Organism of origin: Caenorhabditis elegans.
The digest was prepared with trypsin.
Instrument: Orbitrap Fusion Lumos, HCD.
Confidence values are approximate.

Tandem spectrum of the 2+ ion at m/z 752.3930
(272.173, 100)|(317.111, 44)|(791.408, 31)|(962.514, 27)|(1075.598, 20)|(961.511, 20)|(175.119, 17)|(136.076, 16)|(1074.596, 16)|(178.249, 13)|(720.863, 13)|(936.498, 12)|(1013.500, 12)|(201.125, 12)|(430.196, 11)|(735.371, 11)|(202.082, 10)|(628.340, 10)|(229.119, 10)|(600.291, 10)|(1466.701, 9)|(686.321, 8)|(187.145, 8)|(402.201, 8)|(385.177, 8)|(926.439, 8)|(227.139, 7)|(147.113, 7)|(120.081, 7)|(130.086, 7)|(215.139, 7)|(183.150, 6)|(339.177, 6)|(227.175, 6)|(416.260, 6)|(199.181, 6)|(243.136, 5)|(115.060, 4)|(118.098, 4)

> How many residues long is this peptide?
Residues: 14.

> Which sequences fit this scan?
SNDILGIGFLSDPR, secure, 99%

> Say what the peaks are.
mz,ion
175.119,y(1)
272.173,y(2)
791.408,y(7)
961.511,y(9)
1074.596,y(10)
202.082,b(2)
317.111,b(3)
430.196,b(4)
600.291,b(6)
402.201,a(4)
199.181,int(IL-CO)
201.125,int(LS)
227.175,int(IL)
229.119,int(DI)
120.081,imm. F
1075.598,y(10) iso1

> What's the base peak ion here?
m/z 272.173 is due to y(2), that is, the last 2 residues (PR), charge 1+.